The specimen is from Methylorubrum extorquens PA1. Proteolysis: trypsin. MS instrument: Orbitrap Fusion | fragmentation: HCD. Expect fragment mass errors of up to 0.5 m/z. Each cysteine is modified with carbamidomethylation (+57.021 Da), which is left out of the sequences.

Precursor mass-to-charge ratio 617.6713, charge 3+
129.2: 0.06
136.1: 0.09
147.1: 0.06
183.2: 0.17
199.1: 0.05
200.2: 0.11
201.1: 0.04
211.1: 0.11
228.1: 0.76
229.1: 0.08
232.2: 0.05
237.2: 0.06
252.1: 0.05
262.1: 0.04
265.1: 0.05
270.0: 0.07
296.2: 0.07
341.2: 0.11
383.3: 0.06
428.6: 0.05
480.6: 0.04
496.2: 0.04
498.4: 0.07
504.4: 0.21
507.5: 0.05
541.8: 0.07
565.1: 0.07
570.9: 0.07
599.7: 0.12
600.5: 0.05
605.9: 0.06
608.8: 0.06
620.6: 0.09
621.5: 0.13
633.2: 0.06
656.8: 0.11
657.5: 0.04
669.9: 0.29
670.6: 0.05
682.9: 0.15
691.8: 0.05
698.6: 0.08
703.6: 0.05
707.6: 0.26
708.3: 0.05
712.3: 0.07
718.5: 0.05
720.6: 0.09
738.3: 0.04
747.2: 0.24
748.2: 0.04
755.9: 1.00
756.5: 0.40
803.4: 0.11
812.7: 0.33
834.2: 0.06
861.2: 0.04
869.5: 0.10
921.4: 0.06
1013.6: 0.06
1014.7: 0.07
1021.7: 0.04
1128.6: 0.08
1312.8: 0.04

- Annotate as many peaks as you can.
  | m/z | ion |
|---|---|
| 147.1 | y1 |
| 262.1 | y2 |
| 718.5 | y6 |
| 1013.6 | y9 |
| 507.5 | y9²⁺ |
| 1128.6 | y10 |
| 565.1 | y10²⁺ |
| 621.5 | y11²⁺ |
| 1312.8 | y12 |
| 656.8 | y12²⁺ |
| 707.6 | y13²⁺ |
| 755.9 | y14²⁺ |
| 504.4 | y14³⁺ |
| 812.7 | y15²⁺ |
| 869.5 | y16²⁺ |
| 228.1 | b2 |
| 341.2 | b3 |
| 698.6 | y13-H2O²⁺ |
| 747.2 | y14-H2O²⁺ |
| 803.4 | y15-H2O²⁺ |
| 211.1 | b2-NH3 |
| 200.2 | a2 |

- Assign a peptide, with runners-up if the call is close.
  LNLPTALDSAHQSKLDK 0.99

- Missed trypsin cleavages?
  Uncut after K14; total 1.